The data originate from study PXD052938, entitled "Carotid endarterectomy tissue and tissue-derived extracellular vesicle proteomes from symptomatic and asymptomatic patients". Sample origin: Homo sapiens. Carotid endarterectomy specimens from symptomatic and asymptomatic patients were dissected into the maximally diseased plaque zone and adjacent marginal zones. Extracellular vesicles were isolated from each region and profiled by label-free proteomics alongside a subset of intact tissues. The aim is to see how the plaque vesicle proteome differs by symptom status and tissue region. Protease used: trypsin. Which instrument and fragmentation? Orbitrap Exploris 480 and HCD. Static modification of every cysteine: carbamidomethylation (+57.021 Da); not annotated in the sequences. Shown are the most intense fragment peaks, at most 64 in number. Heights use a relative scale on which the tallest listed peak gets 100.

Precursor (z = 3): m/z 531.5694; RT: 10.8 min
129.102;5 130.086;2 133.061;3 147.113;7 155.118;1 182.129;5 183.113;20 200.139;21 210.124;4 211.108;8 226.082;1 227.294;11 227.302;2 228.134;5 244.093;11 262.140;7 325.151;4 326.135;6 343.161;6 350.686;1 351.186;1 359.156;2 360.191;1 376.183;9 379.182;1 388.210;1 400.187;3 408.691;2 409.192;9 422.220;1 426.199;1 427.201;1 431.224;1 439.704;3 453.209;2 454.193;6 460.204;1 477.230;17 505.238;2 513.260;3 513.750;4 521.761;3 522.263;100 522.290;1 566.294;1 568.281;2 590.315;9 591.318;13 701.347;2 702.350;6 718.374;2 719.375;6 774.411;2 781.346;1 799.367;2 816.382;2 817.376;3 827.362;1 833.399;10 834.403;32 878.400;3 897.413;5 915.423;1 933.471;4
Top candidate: QGQGQSEPGEYEQR
P(correct): 60%
Peak assignments: 439.704 y7^2+, 878.400 y7, 781.346 y6
Apparently also in the isolation window: QVDQLTNDK (2+), giving 147.113 y1, 228.134 b2, 262.140 y2, 343.161 b3, 376.183 y3, 477.230 y4, 590.315 y5, 718.374 y6, 833.399 y7